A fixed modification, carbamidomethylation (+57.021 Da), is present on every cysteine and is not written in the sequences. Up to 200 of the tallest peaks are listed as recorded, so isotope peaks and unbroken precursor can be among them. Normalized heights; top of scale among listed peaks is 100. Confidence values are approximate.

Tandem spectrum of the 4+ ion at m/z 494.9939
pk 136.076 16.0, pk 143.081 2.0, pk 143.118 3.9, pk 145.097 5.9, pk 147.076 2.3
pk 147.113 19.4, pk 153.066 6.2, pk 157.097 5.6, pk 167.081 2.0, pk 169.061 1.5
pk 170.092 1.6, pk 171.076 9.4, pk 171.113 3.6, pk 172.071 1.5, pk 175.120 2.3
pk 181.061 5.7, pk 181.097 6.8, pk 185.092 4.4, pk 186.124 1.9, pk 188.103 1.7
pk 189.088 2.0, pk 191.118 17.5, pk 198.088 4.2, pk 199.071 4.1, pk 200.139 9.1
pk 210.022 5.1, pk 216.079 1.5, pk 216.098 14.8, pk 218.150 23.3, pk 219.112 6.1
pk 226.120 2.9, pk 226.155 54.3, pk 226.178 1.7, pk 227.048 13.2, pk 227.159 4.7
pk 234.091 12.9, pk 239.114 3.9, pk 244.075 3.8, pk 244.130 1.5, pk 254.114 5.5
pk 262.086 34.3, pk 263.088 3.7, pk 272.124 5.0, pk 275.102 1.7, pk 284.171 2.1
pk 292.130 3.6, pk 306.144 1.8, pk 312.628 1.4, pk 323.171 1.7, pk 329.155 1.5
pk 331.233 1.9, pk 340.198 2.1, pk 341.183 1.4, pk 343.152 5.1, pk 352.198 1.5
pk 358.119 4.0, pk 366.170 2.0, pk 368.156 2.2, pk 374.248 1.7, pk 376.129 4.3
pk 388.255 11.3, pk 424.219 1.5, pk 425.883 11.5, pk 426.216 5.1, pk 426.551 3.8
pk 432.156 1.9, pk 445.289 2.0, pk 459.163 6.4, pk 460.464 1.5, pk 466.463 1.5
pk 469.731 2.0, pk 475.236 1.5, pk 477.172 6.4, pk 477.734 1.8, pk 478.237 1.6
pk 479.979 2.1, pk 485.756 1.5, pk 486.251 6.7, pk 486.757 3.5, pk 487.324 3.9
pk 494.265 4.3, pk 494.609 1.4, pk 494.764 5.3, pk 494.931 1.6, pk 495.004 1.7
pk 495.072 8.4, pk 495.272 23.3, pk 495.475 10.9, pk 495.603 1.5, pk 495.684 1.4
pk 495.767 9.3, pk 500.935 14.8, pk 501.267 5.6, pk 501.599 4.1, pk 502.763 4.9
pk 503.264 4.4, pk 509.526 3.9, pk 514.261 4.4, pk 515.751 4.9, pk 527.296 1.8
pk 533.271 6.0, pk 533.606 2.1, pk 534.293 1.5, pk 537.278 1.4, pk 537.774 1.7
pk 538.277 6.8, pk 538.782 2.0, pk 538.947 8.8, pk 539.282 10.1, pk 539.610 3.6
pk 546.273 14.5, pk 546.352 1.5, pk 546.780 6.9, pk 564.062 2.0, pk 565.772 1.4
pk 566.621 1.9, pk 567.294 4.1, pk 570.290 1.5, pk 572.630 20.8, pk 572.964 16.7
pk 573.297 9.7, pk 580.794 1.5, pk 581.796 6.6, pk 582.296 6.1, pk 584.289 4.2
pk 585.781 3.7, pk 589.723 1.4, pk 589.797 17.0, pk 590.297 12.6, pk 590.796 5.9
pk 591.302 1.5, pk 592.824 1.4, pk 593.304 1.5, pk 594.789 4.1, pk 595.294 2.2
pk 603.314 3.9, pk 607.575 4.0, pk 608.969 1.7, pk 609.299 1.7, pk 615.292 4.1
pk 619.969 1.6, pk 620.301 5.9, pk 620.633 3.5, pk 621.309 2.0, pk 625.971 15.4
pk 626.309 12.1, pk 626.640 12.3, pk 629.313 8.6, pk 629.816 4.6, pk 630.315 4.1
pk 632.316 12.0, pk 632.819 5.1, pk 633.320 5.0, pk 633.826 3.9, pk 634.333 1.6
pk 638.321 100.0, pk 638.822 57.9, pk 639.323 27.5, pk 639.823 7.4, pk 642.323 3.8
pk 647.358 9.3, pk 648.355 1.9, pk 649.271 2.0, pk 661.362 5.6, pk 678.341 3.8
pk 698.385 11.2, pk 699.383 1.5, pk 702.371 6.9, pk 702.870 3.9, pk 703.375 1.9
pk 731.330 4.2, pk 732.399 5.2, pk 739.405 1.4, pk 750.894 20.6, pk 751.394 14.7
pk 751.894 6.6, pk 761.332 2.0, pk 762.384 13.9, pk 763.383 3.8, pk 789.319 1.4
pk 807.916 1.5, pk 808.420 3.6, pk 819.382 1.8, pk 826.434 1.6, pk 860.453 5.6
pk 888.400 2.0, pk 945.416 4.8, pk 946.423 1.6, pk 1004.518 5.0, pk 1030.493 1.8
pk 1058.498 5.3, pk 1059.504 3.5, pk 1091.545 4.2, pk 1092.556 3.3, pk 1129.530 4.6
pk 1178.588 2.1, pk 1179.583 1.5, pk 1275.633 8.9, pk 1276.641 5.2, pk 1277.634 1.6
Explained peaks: 143.118 is GI-CO internal, 147.113 is y1, 157.097 is VG internal, 167.081 is PS-H2O internal, 171.113 is GI internal, 185.092 is PS internal, 186.124 is GK internal, 188.103 is TN-CO internal, 198.088 is TN-H2O internal, 200.139 is y2-H2O, 216.098 is TN internal, 218.150 is y2, 226.155 is PK internal, 227.159 is PK internal isotope, 234.091 is a2, 244.075 is b2-H2O, 244.130 is KD internal, 254.114 is PSS-H2O internal, 262.086 is b2, 263.088 is b2 isotope, 272.124 is PSS internal, 331.233 is y3, 340.198 is NPK internal, 343.152 is b6-NH3++, 358.119 is CTN-H2O internal, 376.129 is CTN internal, 388.255 is y4, 425.883 is y13+++, 426.216 is y13+++ isotope, 426.551 is y13+++ 2nd isotope, 432.156 is DCVG internal, 459.163 is b4-H2O, 469.731 is y18++++, 477.172 is b4, 487.324 is y5, 500.935 is y15+++, 501.267 is y15+++ isotope, 501.599 is y15+++ 2nd isotope, 502.763 is y10++, 503.264 is y10++ isotope, 514.261 is PSSGGK internal, 537.278 is y11-H2O++, 538.947 is y16+++, 539.282 is y16+++ isotope, 546.273 is y11++, 546.780 is y11++ isotope, 572.630 is y17+++, 572.964 is y17+++ isotope, 573.297 is y17+++ 2nd isotope, 580.794 is y12-H2O++, 589.797 is y12++, 590.297 is y12++ isotope, 590.796 is y12++ 2nd isotope, 591.302 is y12++ 3rd isotope, 625.971 is y18+++, 626.309 is y18+++ isotope, 626.640 is y18+++ 2nd isotope, 629.313 is y13-H2O++, 629.816 is y13-H2O++ isotope, 630.315 is y13-H2O++ 2nd isotope, 638.321 is y13++, 638.822 is y13++ isotope, 639.323 is y13++ 2nd isotope, 639.823 is y13++ 3rd isotope, 647.358 is y6, 648.355 is y6 isotope, 702.371 is y14++, 702.870 is y14++ isotope, 703.375 is y14++ 2nd isotope, 750.894 is y15++, 751.394 is y15++ isotope, 751.894 is y15++ 2nd isotope, 762.384 is y7, 763.383 is y7 isotope, 807.916 is y16++, 1004.518 is y10, 1091.545 is y11, 1092.556 is y11 isotope, 1178.588 is y12, 1179.583 is y12 isotope, 1275.633 is y13, 1276.641 is y13 isotope, 1277.634 is y13 2nd isotope
Best match: TCTNPKPSSGGKDCVGIAK
Certainty: 99%
Theoretical neutral mass: 1975.9455 Da | Mass error: +0.5 ppm | Matched intensity: 65% | Backbone bonds with an ion: 16 of 18 | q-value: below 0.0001 | Order not shown by the fragments: G10-K12

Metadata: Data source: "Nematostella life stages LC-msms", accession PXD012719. Sample: Nematostella vectensis. The peptides come from proteins digested with trypsin. Note that the data were acquired on Q Exactive with HCD fragmentation.